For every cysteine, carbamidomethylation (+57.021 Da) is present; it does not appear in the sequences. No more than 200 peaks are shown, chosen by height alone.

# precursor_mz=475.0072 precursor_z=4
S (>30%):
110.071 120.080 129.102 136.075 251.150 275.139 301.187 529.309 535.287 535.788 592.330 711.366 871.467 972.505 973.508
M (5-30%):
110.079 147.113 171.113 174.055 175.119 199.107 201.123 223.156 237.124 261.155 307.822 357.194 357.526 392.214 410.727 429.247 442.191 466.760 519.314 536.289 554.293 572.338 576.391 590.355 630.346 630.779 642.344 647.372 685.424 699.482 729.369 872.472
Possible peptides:
1. KVGEDLSVPTNEVPKER (confidence 0.90)
Modified residues: none
Chemical formula: C81H137N23O29
Calculated mass: 1895.9953 Da
Mass error: +2.3 ppm
Intensity explained: 42%
Backbone bonds with an ion: 7 of 16
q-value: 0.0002
Protein match: Dipeptidyl peptidase 1 (CPC2, A0A125YLA1)
Residues the ladder does not order: K1-L6, N11-V13, P14-E16
Peak labels: y1 = 175.12, b4-NH3++ = 199.11, y9+++ = 357.19, y9+++ M+1 = 357.53, int PTNE = 442.19, y4 = 529.31, y9++ = 535.29, y9++ M+1 = 535.79, y9++ M+2 = 536.29, b6 = 642.34, b7-H2O = 711.37, b7 = 729.37, y7 = 871.47, y7 M+1 = 872.47, y8 = 972.51, y8 M+1 = 973.51

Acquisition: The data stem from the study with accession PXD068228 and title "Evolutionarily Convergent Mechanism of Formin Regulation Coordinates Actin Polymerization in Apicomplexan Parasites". The sample under study is from Toxoplasma gondii ME49. Conditions of this sample: strain: ME49; extract: in-gel tryptic digest. The proteins underwent trypsin digestion. MS used: Orbitrap Eclipse.